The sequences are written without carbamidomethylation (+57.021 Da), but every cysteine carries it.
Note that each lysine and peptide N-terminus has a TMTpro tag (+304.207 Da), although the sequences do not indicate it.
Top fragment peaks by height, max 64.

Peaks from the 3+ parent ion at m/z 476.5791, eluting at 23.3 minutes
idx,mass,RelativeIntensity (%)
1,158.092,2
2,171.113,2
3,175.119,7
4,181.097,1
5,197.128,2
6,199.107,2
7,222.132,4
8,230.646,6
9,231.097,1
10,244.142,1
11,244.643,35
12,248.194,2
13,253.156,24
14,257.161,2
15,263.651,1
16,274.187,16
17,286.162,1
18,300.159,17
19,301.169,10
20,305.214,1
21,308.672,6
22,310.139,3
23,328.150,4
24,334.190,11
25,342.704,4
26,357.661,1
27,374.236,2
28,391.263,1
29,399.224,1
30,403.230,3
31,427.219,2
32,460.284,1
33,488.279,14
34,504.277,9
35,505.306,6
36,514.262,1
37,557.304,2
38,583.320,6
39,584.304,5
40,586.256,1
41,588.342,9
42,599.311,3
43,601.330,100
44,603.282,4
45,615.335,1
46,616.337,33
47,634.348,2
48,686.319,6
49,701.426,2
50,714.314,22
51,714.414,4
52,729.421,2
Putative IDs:
1) S(+79.97)NQIPTEVR (0.99)
PTMs: phosphorylation on S1; Formula: C51[13C]7H100N15[15N]2O22P; Theoretical neutral mass: 1426.7142 Da; Backbone bonds with an ion: 7 of 8; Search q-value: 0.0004; Precursor neutral mass: 1426.715 Da
Peak annotations:
y5: 601.330
b3-H3PO4: 616.337
b3: 714.314
y2: 274.187
b2-H3PO4: 488.279
y5²⁺: 301.169
y4: 504.277
y1: 175.119
a3: 686.319
y5-H2O: 583.320
y5-NH3: 584.304
int(PTE): 328.150
y6: 714.414
int(PTE-H2O): 310.139
y3: 403.230
y2-NH3: 257.161
b4-H3PO4: 729.421
int(PTEV): 427.219
int(PT): 199.107
y1-NH3: 158.092
int(PT-CO): 171.113
cleaved tag: 305.214
b2: 586.256
int(PT-H2O): 181.097
int(TE): 231.097

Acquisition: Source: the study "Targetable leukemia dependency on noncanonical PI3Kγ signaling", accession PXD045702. organism=Homo sapiens. Sample details: extract: phosphopeptide enrichment (Fe-NTA). Protease: trypsin. Data were collected with HCD fragmentation on Orbitrap Fusion Lumos.